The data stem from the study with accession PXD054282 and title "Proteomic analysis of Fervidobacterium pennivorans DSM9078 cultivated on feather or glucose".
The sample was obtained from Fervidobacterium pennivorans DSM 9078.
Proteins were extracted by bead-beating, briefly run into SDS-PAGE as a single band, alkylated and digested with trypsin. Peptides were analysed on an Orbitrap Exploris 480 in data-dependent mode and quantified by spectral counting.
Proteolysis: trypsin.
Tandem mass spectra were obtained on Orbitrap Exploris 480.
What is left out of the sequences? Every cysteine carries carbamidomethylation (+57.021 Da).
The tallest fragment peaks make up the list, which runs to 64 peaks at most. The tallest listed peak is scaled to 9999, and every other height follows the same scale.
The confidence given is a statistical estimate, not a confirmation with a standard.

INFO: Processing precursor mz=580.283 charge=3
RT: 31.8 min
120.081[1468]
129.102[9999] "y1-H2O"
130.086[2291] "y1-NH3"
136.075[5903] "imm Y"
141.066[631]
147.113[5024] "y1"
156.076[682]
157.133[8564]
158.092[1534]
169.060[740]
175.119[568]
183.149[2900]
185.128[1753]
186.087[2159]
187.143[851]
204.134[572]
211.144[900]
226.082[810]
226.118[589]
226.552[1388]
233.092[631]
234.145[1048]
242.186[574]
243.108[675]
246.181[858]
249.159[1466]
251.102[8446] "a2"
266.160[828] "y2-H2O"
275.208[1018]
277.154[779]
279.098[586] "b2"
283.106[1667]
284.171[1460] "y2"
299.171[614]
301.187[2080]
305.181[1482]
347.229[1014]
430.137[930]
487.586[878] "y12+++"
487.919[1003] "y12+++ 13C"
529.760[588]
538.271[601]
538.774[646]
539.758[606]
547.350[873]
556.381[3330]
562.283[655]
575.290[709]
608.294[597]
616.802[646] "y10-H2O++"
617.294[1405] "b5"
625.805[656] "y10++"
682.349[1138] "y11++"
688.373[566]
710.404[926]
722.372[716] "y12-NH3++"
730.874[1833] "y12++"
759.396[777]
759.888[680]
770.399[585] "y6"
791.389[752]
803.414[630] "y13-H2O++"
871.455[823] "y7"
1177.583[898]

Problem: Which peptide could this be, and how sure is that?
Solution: DYPIQNHTCLNVHK
ID confidence: almost certain